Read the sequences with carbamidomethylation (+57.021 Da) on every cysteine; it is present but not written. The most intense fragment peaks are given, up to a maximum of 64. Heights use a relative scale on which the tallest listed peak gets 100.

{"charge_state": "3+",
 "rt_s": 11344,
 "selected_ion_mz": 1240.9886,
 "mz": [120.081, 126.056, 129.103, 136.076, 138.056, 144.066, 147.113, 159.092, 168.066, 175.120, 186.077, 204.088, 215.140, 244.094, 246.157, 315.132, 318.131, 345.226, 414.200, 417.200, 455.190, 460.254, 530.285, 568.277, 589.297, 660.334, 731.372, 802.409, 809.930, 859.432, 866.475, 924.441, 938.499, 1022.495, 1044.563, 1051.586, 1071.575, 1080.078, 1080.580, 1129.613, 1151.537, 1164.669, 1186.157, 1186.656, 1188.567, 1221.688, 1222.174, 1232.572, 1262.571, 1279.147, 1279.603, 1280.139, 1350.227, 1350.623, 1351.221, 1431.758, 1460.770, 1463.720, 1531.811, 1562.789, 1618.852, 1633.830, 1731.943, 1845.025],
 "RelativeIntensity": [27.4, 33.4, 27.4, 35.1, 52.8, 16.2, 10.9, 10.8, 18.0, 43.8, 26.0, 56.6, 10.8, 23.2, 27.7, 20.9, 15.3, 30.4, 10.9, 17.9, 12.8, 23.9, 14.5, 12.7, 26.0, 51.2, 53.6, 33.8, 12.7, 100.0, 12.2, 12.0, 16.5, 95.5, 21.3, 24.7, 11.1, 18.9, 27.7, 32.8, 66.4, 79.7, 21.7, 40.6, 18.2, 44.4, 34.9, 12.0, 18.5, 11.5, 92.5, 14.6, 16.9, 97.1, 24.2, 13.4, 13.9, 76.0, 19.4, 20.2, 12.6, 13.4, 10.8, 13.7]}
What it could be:
1. TTDVILGTHIIGPGGGELINEAVLAQEYGAAAEDVAR, probability 0.99
Chemical formula: C162H262N44O56
Monoisotopic mass: 3719.9006 Da
Share of listed intensity explained: 75%
Bonds covered: 26 of 36
Stretches of unproven order: T1-D3, L6-H9, P13-E17, N20-E21
Matched peaks: 175.120 [y1], 246.157 [y2], 345.226 [y3], 460.254 [y4], 589.297 [y5], 660.334 [y6], 731.372 [y7], 802.409 [y8], 859.432 [y9], 1022.495 [y10], 1151.537 [y11], 1279.603 [y12], 1350.623 [y13], 1463.720 [y14], 1562.789 [y15], 1633.830 [y16], 1279.147 [y26++], 318.131 [b3], 417.200 [b4], 530.285 [b5], 938.499 [b9], 1051.586 [b10], 1164.669 [b11], 1221.688 [b12], 1618.852 [b17], 809.930 [b17++], 1731.943 [b18], 866.475 [b18++], 1845.025 [b19], 1044.563 [b21++], 1080.078 [b22++], 1129.613 [b23++], 1186.157 [b24++], 1350.227 [b27++], 1431.758 [b28++], 1262.571 [y12-NH3], 244.094 [int(NE)], 315.132 [int(NEA)], 414.200 [int(NEAV)], 136.076 [immonium Y], 1080.580 [b22++ 13C], 1186.656 [b24++ 13C]

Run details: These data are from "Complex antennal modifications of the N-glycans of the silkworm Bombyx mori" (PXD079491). Sampled organism(s): Bombyx mori. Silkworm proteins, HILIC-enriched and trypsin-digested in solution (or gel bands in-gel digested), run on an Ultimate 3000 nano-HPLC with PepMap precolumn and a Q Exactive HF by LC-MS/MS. Sample conditions: extract: HILIC glycopeptide enrichment, trypsin in-solution digest. Cleaved with trypsin. Spectra were acquired by HCD fragmentation; the instrument was Q Exactive HF.